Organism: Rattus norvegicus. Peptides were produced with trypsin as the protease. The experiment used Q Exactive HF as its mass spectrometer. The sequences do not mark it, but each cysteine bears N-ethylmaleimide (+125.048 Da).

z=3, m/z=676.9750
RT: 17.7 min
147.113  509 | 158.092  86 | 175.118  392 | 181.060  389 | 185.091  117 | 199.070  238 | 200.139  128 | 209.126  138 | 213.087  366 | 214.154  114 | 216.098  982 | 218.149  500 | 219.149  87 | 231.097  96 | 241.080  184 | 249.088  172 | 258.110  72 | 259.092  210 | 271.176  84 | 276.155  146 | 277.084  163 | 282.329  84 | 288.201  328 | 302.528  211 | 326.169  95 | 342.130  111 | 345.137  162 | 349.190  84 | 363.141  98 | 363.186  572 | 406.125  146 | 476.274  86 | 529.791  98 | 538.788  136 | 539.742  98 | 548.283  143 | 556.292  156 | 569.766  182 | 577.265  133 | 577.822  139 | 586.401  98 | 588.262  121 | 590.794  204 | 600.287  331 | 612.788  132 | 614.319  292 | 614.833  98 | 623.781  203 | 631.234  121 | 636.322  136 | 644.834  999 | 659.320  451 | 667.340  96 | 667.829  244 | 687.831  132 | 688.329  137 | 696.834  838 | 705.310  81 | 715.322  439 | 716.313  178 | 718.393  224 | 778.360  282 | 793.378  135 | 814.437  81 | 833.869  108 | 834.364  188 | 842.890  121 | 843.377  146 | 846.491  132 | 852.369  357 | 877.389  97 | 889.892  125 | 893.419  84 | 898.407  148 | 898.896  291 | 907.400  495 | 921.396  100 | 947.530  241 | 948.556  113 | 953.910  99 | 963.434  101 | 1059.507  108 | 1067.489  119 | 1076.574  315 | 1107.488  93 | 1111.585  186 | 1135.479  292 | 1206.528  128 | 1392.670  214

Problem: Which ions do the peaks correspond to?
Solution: 147.113 y1 +K, 218.149 y2 +A, 349.190 y3 +M, 600.287 y5 +NH, 715.322 y6 +N[Deamidated], 852.369 y7 +H, 1067.489 y9 +SK, 590.794 y10^2+ +L, 1392.670 y12 +PD, 696.834 y12^2+, 778.360 y13^2+ +Y, 842.890 y14^2+ +E, 907.400 y15^2+ +E, 216.098 b2 +SQ, 345.137 b3 +E, 200.139 y2-H2O, 963.434 y8-NH3, 687.831 y12-H2O^2+, 688.329 y12-NH3^2+, 833.869 y14-H2O^2+, 834.364 y14-NH3^2+, 898.407 y15-H2O^2+, 898.896 y15-NH3^2+, 199.070 b2-NH3, 326.169 internal-PDL

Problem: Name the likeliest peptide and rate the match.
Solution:
- SQEEYPDLSKHN[Deamidated]NHMAK (high)